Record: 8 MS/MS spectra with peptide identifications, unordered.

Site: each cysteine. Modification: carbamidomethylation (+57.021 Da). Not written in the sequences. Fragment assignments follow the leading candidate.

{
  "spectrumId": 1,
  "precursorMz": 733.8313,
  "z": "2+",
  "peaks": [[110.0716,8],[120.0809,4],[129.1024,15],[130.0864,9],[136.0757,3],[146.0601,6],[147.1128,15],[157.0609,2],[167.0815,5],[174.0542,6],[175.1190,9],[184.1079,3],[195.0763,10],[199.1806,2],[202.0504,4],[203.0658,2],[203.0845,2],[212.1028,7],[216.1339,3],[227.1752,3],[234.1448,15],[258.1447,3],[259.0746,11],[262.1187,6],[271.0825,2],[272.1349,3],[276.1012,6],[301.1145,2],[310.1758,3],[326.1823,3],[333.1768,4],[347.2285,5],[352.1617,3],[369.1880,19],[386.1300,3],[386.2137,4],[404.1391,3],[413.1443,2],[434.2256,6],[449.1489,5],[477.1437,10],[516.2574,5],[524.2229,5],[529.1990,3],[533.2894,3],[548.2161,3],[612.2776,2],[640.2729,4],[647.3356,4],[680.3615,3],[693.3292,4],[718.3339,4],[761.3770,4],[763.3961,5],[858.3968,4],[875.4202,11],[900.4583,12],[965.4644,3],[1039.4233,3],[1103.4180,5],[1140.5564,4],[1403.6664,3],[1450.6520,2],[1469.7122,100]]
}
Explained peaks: 147.1128 -> y_1+, 333.1768 -> y_3+, 434.2256 -> y_4+, 533.2894 -> y_5+, 680.3615 -> y_6+, 203.0658 -> b_2+, 404.1391 -> b_4+, 640.2729 -> b_6+, 129.1024 -> y_1-H2O+, 130.0864 -> y_1-NH3+, 258.1447 -> y_2-H2O+, 763.3961 -> y_7-CH4SO+, 900.4583 -> y_8-CH4SO+, 386.1300 -> b_4-H2O+, 612.2776 -> a_6+, 110.0716 -> imm. H, 120.0809 -> imm. F
What it could be:
1. SDNSVHM(+15.99)FVTGEK (prob. 99%)

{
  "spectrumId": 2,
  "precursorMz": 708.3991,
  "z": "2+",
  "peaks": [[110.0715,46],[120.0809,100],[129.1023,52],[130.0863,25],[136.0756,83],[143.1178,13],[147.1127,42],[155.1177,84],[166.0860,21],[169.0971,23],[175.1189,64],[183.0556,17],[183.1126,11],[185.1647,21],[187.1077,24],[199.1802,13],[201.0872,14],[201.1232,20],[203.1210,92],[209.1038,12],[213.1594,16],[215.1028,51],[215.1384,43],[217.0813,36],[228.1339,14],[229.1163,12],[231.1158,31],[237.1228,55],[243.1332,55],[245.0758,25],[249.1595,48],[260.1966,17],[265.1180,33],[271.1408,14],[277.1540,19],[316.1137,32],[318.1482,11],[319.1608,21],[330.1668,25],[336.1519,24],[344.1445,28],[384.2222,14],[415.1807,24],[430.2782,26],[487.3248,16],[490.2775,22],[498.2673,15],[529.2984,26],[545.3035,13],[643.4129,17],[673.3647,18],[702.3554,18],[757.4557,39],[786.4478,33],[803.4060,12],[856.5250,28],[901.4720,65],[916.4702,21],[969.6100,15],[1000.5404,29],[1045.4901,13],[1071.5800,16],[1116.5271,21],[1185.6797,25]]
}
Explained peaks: 147.1127 -> y_1+, 260.1966 -> y_2+, 487.3248 -> y_4+, 643.4129 -> y_6+, 757.4557 -> y_7+, 856.5250 -> y_8+, 969.6100 -> y_9+, 1185.6797 -> y_11+, 231.1158 -> b_2+, 318.1482 -> b_3+, 129.1023 -> y_1-H2O+, 130.0863 -> y_1-NH3+, 203.1210 -> a_2+
What it could be:
1. VMSELVNGVQVIK (prob. 99%)

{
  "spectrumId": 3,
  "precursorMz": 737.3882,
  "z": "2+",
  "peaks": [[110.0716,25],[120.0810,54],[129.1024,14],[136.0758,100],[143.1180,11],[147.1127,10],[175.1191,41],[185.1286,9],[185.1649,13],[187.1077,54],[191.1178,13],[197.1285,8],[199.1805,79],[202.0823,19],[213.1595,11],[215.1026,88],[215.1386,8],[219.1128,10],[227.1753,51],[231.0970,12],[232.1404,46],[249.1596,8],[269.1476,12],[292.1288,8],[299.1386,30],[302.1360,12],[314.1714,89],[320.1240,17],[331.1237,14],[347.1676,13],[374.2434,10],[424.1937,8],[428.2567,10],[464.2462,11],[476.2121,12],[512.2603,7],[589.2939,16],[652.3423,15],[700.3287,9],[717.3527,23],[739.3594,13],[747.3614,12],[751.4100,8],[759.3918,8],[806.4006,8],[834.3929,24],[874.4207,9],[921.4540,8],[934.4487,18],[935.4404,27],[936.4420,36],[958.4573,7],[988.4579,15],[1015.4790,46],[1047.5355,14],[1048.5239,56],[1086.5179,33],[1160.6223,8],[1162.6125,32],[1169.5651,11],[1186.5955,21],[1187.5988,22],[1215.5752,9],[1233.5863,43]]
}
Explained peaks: 175.1191 -> y_1+, 512.2603 -> y_4+, 934.4487 -> y_8+, 1047.5355 -> y_9+, 1160.6223 -> y_10+, 215.1026 -> b_2+, 314.1714 -> b_3+, 424.1937 -> y_3-NH3+, 187.1077 -> a_2+, 110.0716 -> imm. H, 120.0810 -> imm. F
What it could be:
1. DVVILTSSFAHER (prob. 99%)

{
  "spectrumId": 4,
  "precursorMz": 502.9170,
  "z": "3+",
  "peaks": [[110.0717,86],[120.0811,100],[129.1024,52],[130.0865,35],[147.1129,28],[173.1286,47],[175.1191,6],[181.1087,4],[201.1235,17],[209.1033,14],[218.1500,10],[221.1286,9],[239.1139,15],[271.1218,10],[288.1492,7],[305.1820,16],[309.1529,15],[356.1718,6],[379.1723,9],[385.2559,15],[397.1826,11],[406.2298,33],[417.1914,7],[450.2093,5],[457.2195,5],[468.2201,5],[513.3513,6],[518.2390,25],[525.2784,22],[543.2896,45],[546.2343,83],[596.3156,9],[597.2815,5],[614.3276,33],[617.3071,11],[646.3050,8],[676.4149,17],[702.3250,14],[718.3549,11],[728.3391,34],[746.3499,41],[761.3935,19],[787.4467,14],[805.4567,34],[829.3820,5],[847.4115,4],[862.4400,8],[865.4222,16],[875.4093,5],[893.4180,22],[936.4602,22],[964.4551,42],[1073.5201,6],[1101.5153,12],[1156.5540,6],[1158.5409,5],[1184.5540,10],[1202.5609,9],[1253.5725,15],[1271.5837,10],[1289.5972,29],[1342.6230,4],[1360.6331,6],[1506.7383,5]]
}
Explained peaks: 147.1129 -> y_1+, 218.1500 -> y_2+, 305.1820 -> y_3+, 406.2298 -> y_4+, 543.2896 -> y_5+, 614.3276 -> y_6+, 761.3935 -> y_7+, 862.4400 -> y_8+, 288.1492 -> b_2+, 417.1914 -> b_3+, 546.2343 -> b_4+, 746.3499 -> b_6+, 893.4180 -> b_7+, 964.4551 -> b_8+, 1101.5153 -> b_9+, 1202.5609 -> b_10+, 1289.5972 -> b_11+, 1360.6331 -> b_12+, 129.1024 -> y_1-H2O+, 130.0865 -> y_1-NH3+, 201.1235 -> y_2-NH3+, 525.2784 -> y_5-H2O+, 596.3156 -> y_6-H2O+, 1073.5201 -> y_10-NH3+, 271.1218 -> b_2-NH3+, 728.3391 -> b_6-H2O+, 875.4093 -> b_7-H2O+, 1184.5540 -> b_10-H2O+, 1271.5837 -> b_11-H2O+, 1342.6230 -> b_12-H2O+, 518.2390 -> a_4+, 718.3549 -> a_6+, 865.4222 -> a_7+, 936.4602 -> a_8+, 1506.7383 -> precursor+, 181.1087 -> int. AH-CO, 209.1033 -> int. AH, 239.1139 -> int. HT, 356.1718 -> int. FAH, 397.1826 -> int. AHTS, 457.2195 -> int. TFAH, 110.0717 -> imm. H, 120.0811 -> imm. F
What it could be:
1. MREEVTFAHTSAK (prob. 99%)

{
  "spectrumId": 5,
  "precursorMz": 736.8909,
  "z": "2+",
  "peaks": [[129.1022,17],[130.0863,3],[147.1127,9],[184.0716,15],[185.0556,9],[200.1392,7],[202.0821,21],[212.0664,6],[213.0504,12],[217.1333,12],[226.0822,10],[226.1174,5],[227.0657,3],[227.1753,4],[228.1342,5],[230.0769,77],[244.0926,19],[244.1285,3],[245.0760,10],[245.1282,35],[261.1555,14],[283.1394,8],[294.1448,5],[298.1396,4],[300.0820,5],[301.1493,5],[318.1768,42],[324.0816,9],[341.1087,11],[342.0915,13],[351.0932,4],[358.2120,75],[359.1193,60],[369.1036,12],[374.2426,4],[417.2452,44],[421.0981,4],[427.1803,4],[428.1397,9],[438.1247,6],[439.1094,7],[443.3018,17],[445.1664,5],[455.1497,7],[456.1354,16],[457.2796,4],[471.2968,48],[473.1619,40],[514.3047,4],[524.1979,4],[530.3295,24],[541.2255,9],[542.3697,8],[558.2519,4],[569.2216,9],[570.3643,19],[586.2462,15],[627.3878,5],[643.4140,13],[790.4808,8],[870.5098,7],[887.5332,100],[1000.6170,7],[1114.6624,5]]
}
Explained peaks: 147.1127 -> y_1+, 261.1555 -> y_2+, 318.1768 -> y_3+, 417.2452 -> y_4+, 530.3295 -> y_5+, 643.4140 -> y_6+, 790.4808 -> y_7+, 887.5332 -> y_8+, 1000.6170 -> y_9+, 1114.6624 -> y_10+, 230.0769 -> b_2+, 359.1193 -> b_3+, 473.1619 -> b_4+, 586.2462 -> b_5+, 129.1022 -> y_1-H2O+, 130.0863 -> y_1-NH3+, 244.1285 -> y_2-NH3+, 301.1493 -> y_3-NH3+, 870.5098 -> y_8-NH3+, 212.0664 -> b_2-H2O+, 213.0504 -> b_2-NH3+, 341.1087 -> b_3-H2O+, 342.0915 -> b_3-NH3+, 455.1497 -> b_4-H2O+, 456.1354 -> b_4-NH3+, 569.2216 -> b_5-NH3+, 202.0821 -> a_2+, 445.1664 -> a_4+, 558.2519 -> a_5+, 200.1392 -> int. NI-CO, 217.1333 -> int. PF-CO, 226.0822 -> int. EN-H2O, 227.0657 -> int. DE-H2O, 227.1753 -> int. LL, 228.1342 -> int. NI, 244.0926 -> int. EN, 245.0760 -> int. DE, 245.1282 -> int. PF, 358.2120 -> int. IPF, 374.2426 -> int. FLL, 471.2968 -> int. IPFL, 570.3643 -> int. PFLLV, 627.3878 -> int. PFLLVG
What it could be:
1. NDENIPFLLVGNK (prob. 99%)

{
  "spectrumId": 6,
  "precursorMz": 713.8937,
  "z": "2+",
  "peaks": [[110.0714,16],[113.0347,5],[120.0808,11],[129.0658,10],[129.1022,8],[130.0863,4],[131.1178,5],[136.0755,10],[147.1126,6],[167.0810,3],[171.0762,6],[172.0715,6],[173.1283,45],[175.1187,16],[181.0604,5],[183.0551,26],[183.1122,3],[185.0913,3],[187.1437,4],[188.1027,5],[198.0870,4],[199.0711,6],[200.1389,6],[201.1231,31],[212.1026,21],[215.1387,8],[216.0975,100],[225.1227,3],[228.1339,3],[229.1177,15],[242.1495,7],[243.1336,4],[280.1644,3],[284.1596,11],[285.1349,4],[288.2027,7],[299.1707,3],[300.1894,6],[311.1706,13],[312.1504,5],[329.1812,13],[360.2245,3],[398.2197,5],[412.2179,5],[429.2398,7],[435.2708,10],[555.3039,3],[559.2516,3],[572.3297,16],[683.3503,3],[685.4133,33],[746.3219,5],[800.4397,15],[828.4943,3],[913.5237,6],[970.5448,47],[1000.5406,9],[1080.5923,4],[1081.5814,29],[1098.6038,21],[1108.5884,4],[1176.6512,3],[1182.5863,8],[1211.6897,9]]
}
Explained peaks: 175.1187 -> y_1+, 288.2027 -> y_2+, 435.2708 -> y_3+, 572.3297 -> y_4+, 685.4133 -> y_5+, 800.4397 -> y_6+, 913.5237 -> y_7+, 970.5448 -> y_8+, 1098.6038 -> y_9+, 1211.6897 -> y_10+, 216.0975 -> b_2+, 329.1812 -> b_3+, 555.3039 -> y_4-NH3+, 1080.5923 -> y_9-H2O+, 1081.5814 -> y_9-NH3+, 198.0870 -> b_2-H2O+, 199.0711 -> b_2-NH3+, 311.1706 -> b_3-H2O+, 188.1027 -> a_2+, 200.1389 -> int. NI-CO, 201.1231 -> int. LD-CO, 228.1339 -> int. NI, 229.1177 -> int. LD, 242.1495 -> int. IQ, 285.1349 -> int. HF, 299.1707 -> int. IQG, 398.2197 -> int. IHF, 110.0714 -> imm. H, 120.0808 -> imm. F
What it could be:
1. TNIQGLDIHFIR (prob. 99%)

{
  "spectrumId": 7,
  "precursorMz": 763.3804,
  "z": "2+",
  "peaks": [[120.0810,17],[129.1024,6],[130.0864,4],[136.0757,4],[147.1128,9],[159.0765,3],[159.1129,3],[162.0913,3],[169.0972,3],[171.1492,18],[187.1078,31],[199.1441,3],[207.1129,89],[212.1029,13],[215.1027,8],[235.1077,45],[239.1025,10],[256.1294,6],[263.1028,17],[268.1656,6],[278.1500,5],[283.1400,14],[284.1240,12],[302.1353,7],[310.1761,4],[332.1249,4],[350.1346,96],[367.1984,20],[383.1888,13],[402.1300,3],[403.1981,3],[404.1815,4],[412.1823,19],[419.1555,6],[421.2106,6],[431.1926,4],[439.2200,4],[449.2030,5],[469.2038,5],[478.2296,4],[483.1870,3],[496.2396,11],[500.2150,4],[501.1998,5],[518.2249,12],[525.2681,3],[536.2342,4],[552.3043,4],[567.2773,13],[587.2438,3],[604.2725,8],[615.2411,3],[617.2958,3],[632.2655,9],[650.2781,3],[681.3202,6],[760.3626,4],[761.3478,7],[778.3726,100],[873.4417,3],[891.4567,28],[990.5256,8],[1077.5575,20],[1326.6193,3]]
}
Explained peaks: 147.1128 -> y_1+, 310.1761 -> y_2+, 367.1984 -> y_3+, 496.2396 -> y_4+, 567.2773 -> y_5+, 681.3202 -> y_6+, 778.3726 -> y_7+, 891.4567 -> y_8+, 990.5256 -> y_9+, 1077.5575 -> y_10+, 235.1077 -> b_2+, 350.1346 -> b_3+, 449.2030 -> b_4+, 536.2342 -> b_5+, 129.1024 -> y_1-H2O+, 130.0864 -> y_1-NH3+, 478.2296 -> y_4-H2O+, 760.3626 -> y_7-H2O+, 761.3478 -> y_7-NH3+, 873.4417 -> y_8-H2O+, 332.1249 -> b_3-H2O+, 431.1926 -> b_4-H2O+, 518.2249 -> b_5-H2O+, 617.2958 -> b_6-H2O+, 207.1129 -> a_2+, 421.2106 -> a_4+, 159.1129 -> int. VS-CO, 169.0972 -> int. VS-H2O, 187.1078 -> int. VS, 212.1029 -> int. PN, 215.1027 -> int. DV, 263.1028 -> int. FD, 283.1400 -> int. PNA, 284.1240 -> int. DVS-H2O, 302.1353 -> int. DVS, 412.1823 -> int. PNAE, 469.2038 -> int. PNAEG, 632.2655 -> int. PNAEGY, 120.0810 -> imm. F, 136.0757 -> imm. Y
What it could be:
1. SFDVSVIPNAEGYK (prob. 99%)

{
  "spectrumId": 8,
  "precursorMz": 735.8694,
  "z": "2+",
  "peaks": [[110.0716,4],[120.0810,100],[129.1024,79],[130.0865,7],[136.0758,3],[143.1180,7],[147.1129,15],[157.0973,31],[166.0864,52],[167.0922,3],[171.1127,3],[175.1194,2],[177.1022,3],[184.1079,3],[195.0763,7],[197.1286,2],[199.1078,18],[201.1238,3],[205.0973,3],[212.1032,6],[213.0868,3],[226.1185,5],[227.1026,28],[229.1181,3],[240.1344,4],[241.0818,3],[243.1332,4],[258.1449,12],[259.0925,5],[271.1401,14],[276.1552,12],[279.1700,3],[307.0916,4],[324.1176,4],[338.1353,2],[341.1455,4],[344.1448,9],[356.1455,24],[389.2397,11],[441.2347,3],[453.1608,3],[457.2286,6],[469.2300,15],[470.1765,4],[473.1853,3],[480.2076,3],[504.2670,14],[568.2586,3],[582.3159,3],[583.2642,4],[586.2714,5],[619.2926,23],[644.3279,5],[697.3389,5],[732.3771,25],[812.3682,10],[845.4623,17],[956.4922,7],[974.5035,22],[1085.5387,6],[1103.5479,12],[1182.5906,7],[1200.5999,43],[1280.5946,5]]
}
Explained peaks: 147.1129 -> y_1+, 276.1552 -> y_2+, 389.2397 -> y_3+, 504.2670 -> y_4+, 619.2926 -> y_5+, 732.3771 -> y_6+, 845.4623 -> y_7+, 974.5035 -> y_8+, 1103.5479 -> y_9+, 1200.5999 -> y_10+, 157.0973 -> b_2+, 271.1401 -> b_3+, 130.0865 -> y_1-NH3+, 258.1449 -> y_2-H2O+, 956.4922 -> y_8-H2O+, 1085.5387 -> y_9-H2O+, 1182.5906 -> y_10-H2O+, 480.2076 -> b_5-NH3+, 129.1024 -> a_2+, 184.1079 -> int. NP-CO, 199.1078 -> int. PE-CO, 201.1238 -> int. ID-CO, 212.1032 -> int. NP, 227.1026 -> int. PE, 229.1181 -> int. ID, 241.0818 -> int. EE-H2O, 243.1332 -> int. EL, 259.0925 -> int. EE, 338.1353 -> int. PEE-H2O, 341.1455 -> int. NPE, 344.1448 -> int. IDD, 356.1455 -> int. PEE, 457.2286 -> int. LIDD, 469.2300 -> int. PEEL, 473.1853 -> int. DDIE, 582.3159 -> int. PEELI, 697.3389 -> int. PEELID
What it could be:
1. GVNPEELIDDIEK (prob. 99%)

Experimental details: Species listed for the study: Spodoptera frugiperda and Trichoplusia ni. Protein cleavage by trypsin. Multiply charged fragments may be listed at their singly charged m/z, since the data were charge-deconvoluted.